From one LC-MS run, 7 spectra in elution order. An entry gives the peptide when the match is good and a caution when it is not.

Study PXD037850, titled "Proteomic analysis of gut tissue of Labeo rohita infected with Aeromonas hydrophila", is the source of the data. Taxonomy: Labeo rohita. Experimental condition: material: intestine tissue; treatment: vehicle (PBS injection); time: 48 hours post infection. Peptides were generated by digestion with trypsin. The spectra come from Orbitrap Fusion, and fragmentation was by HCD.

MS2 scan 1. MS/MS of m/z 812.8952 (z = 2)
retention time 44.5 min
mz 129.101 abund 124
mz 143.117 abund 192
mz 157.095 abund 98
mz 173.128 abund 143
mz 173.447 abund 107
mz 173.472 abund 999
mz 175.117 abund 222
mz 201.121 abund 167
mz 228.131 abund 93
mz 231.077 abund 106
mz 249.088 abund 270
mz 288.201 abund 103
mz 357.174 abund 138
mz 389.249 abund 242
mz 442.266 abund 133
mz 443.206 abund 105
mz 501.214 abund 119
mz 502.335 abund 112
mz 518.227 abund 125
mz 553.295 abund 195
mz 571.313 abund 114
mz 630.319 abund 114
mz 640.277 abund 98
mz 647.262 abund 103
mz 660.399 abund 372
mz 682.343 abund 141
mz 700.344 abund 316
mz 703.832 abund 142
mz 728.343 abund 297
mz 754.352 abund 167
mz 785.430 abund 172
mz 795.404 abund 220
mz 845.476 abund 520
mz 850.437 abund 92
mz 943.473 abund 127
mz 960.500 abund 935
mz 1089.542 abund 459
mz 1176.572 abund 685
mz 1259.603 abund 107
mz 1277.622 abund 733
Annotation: 173.128: a2, 175.117: y1, 201.121: b2, 231.077: internal TM(+15.99)-H2O, 249.088: internal TM(+15.99), 288.201: y2, 389.249: y3, 502.335: y4, 518.227: b5-H2O, 647.262: b6-H2O, 660.399: y6, 703.832: y13-H2O²⁺, 754.352: y14-H2O²⁺, 845.476: y8, 943.473: y9-NH3, 960.500: y9, 1089.542: y10, 1176.572: y11, 1259.603: y12-H2O, 1277.622: y12
Match: VTM(+15.99)TSEN(+0.98)GQGTLTIR
Confidence: 99%
Formula: C65H113N19O27S
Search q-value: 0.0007
Protein match: Basement membrane-specific heparan sulfate proteoglycan core protein (H4Q32_015702, A0ABQ8LG78)

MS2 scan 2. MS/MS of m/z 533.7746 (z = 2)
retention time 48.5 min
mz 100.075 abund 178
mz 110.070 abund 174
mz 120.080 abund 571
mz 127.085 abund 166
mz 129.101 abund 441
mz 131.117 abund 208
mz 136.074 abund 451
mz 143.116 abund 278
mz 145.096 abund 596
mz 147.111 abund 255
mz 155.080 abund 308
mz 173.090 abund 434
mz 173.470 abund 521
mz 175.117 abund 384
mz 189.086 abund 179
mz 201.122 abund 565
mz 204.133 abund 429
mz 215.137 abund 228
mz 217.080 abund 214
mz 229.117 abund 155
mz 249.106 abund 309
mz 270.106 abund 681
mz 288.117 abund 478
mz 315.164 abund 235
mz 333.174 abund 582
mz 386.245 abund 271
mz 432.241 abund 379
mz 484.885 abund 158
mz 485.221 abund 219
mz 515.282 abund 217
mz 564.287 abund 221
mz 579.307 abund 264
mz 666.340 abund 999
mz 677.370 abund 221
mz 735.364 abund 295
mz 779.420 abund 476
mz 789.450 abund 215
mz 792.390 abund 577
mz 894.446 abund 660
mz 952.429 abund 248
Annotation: 120.080: immonium F, 129.101: y1-H2O, 145.096: a2, 147.111: y1, 155.080: b2-H2O, 173.090: b2, 189.086: internal TD-CO, 201.122: internal IS, 217.080: internal TD, 229.117: internal DI, 270.106: b3-H2O, 288.117: b3, 315.164: y2-H2O, 333.174: y2, 432.241: y3, 579.307: y4, 666.340: y5, 779.420: y6, 894.446: y7
Match: ATDISFVE(+57.02)K
Confidence: 75%

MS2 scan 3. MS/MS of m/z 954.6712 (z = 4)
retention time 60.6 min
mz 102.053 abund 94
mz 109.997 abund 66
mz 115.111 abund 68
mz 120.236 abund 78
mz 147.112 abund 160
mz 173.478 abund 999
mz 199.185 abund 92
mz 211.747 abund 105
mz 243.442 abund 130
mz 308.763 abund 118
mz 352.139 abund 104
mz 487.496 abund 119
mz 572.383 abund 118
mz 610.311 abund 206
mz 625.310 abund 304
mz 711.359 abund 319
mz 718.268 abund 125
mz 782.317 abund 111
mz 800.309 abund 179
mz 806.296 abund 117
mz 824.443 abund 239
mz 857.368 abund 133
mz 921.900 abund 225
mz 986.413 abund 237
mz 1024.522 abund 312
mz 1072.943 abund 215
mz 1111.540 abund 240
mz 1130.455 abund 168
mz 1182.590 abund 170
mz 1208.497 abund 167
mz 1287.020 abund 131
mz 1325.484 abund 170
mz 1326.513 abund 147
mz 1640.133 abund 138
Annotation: 102.053: immonium E, 147.112: y1, 610.311: y6, 625.310: b6, 711.359: y7, 824.443: y8, 857.368: b16²⁺, 921.900: b17²⁺, 986.413: b18²⁺, 1024.522: y10, 1111.540: y11, 1182.590: y12, 1208.497: b23-NH3²⁺
Match: VMSAHVPEPVHGENDNEEGDDSSAEASAELTSAAAYK isolated at M+1
Confidence: 85%
Formula: C157H240N44O65S
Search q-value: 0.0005

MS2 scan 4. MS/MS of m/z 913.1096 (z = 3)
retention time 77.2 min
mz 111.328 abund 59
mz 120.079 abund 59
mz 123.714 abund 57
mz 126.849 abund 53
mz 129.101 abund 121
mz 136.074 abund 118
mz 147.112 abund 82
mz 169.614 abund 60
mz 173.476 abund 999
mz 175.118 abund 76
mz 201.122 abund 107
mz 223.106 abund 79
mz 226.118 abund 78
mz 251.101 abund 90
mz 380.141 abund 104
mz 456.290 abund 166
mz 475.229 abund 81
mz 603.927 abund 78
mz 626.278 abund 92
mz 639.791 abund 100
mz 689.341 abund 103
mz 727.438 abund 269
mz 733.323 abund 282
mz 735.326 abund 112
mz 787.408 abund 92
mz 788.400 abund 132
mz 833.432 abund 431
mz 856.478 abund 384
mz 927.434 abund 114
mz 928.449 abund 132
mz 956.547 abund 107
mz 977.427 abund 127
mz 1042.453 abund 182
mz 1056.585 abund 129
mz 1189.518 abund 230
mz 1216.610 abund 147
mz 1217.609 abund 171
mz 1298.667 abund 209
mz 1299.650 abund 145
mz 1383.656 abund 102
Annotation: 120.079: immonium F, 175.118: y1, 456.290: y4, 727.438: y7, 733.323: b6, 856.478: y8, 977.427: b8, 1056.585: y10, 1189.518: b23²⁺, 1216.610: y11, 1217.609: y11+i, 1298.667: y12-NH3
Match: RSESIC(+57.02)PFGDGASGVC(+57.02)TVEGTLPLAR isolated at M+1
Confidence: 90%
Formula: C114H186N34O40S2
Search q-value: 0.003

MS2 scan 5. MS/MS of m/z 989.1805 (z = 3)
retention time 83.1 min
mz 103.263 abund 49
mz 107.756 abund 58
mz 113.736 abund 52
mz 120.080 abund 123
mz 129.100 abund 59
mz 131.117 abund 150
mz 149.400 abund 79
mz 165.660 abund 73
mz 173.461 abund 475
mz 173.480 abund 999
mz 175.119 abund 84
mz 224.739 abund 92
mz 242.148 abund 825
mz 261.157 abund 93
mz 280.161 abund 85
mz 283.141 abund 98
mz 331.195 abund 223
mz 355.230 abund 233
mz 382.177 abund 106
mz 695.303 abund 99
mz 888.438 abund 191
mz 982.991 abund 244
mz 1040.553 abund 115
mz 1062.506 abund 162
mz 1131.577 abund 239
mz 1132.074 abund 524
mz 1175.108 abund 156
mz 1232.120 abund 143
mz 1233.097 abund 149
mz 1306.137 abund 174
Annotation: 120.080: immonium F, 129.100: y1-H2O, 242.148: b2, 261.157: internal IF, 331.195: y3, 355.230: b3, 888.438: y9, 982.991: y19²⁺, 1131.577: y22²⁺, 1132.074: y22²⁺+i, 1232.120: y24²⁺
Match: LQIFNSPSLPVIEETHTGISVNAGEPSK isolated at M+1
Confidence: 45%
Competing matches: LQIFN(+0.98)SPSLPVIEETHTGISVNAGEPSK (40%)

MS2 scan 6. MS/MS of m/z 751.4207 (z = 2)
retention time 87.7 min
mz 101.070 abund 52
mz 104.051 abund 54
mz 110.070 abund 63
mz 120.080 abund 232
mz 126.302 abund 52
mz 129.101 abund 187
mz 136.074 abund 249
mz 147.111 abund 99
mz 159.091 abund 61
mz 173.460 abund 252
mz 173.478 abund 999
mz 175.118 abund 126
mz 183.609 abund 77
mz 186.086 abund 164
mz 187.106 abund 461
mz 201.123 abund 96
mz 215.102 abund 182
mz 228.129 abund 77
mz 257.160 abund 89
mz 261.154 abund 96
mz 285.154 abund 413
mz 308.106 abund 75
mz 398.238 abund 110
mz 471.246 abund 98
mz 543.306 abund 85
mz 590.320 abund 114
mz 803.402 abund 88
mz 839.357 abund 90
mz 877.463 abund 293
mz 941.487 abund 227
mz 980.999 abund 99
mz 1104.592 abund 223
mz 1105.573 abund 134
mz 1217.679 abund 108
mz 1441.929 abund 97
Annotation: 175.118: y1, 186.086: b2, 257.160: a3, 285.154: b3, 398.238: b4, 590.320: y6, 877.463: y9, 1104.592: y11, 1217.679: y12
Match: (+43.01)-AAVINISTVGGSITR
Confidence: 40%

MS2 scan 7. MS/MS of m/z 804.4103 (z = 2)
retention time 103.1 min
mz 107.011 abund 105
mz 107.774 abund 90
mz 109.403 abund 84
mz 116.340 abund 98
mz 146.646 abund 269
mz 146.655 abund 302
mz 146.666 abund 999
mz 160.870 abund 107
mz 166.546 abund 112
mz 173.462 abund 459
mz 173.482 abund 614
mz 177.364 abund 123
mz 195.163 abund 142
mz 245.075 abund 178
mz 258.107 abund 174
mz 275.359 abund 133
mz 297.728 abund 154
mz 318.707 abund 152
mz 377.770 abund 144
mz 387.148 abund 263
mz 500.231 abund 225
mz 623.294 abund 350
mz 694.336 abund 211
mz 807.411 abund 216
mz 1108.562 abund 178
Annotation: 258.107: b2, 387.148: b3, 500.231: b4, 623.294: y5, 694.336: y6, 807.411: y7, 1108.562: y10
Match: (+43.01)-VDELTSLLAPYSEK
Confidence: 40%